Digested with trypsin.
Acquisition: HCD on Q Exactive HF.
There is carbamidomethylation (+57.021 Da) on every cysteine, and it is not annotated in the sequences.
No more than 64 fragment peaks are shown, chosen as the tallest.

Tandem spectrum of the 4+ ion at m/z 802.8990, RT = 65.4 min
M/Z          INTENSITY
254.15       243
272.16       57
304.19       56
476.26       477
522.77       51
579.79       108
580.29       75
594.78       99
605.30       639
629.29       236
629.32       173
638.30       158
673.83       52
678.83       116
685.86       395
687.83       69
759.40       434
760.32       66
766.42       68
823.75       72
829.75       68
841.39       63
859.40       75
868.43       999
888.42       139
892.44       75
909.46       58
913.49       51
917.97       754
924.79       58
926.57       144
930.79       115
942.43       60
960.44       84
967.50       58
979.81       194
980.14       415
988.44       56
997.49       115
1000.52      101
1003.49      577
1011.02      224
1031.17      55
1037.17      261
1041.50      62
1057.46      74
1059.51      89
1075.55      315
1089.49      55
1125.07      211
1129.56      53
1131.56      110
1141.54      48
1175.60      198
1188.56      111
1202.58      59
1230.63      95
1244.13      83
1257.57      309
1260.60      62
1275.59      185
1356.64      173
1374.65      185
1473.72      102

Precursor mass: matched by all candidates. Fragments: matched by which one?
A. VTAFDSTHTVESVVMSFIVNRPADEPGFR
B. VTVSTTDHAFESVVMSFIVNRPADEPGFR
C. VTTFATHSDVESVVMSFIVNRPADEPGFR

A: VTAFDSTHTVESVVMSFIVNRPADEPGFR. Number of matched b and y ions: 32 for A, 23 for B and 25 for C.

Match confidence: 99%
Explained peaks:
476.26: y4
605.30: y5
888.42: y8
522.77: y9++
629.32: y11++
685.86: y12++
759.40: y13++
868.43: y15++
917.97: y16++
967.50: y17++
1011.02: y18++
1075.55: y19++
1125.07: y20++
1175.60: y21++
1244.13: y22++
829.75: y22+++
892.44: y24+++
930.79: y25+++
979.81: y26+++
1003.49: y27+++
1037.17: y28+++
272.16: b3
859.40: b8
960.44: b9
1059.51: b10
1188.56: b11
594.78: b11++
1275.59: b12
638.30: b12++
1374.65: b13
687.83: b13++
1473.72: b14
1141.54: y10-NH3
909.46: y16-NH3++
254.15: b3-H2O
841.39: b8-H2O
942.43: b9-H2O
1041.50: b10-H2O
1257.57: b12-H2O
629.29: b12-H2O++
1356.64: b13-H2O
678.83: b13-H2O++
980.14: y26+++ M+1